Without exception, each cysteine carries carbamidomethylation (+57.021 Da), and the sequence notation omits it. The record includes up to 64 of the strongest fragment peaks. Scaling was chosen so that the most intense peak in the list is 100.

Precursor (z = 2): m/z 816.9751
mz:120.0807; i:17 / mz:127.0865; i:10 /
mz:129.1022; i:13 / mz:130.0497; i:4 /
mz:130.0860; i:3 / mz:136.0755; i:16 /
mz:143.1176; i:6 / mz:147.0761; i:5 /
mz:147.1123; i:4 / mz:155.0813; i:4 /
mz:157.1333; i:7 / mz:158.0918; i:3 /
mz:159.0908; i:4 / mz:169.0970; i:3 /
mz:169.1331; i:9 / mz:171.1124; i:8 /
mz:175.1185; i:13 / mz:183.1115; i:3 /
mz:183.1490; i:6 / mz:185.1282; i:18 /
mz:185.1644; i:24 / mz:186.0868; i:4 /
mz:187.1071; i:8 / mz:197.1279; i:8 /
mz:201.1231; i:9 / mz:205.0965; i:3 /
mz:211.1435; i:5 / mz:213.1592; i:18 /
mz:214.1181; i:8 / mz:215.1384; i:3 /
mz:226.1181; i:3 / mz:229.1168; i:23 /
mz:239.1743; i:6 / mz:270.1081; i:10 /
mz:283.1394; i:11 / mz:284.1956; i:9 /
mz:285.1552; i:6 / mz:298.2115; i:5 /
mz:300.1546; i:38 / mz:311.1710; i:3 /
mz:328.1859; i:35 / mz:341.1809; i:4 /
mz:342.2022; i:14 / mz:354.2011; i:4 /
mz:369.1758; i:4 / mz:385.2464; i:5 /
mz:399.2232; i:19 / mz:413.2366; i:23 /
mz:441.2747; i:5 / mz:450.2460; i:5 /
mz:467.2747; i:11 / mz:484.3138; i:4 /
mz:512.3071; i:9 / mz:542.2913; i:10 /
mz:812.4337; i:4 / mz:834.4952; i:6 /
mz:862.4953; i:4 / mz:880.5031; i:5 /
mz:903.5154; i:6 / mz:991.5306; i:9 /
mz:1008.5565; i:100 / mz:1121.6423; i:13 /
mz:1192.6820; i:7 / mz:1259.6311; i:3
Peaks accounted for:
y1 +Q 147.0761
y5 542.2913
y7 +NR 812.4337
y9 +PV 1008.5565
y10 +I 1121.6423
y11 +A 1192.6820
b2 +VL 213.1592
b3 +D 328.1859
b4 +L 441.2747
b5 +A 512.3071
y1-NH3 130.0497
y9-NH3 991.5306
a2 185.1644
a5 484.3138
int. PGQ 283.1394
int. LAI 298.2115
int. DLA 300.1546
int. PVN 311.1710
int. LDL 342.2022
int. LDLA 413.2366
int. PVNR 467.2747
Top candidate: VLDLAIPVNRPGQLQ, 35%; else VLDLAIPVNRPGQIQ, 30%; else VLDLALPVNRPGQLQ, 30%
The sequence fits with Ile and with Leu.
Neutral mass: 1631.936 Da

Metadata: The protein sample was treated with trypsin for digestion. MS2 fragmentation method: HCD.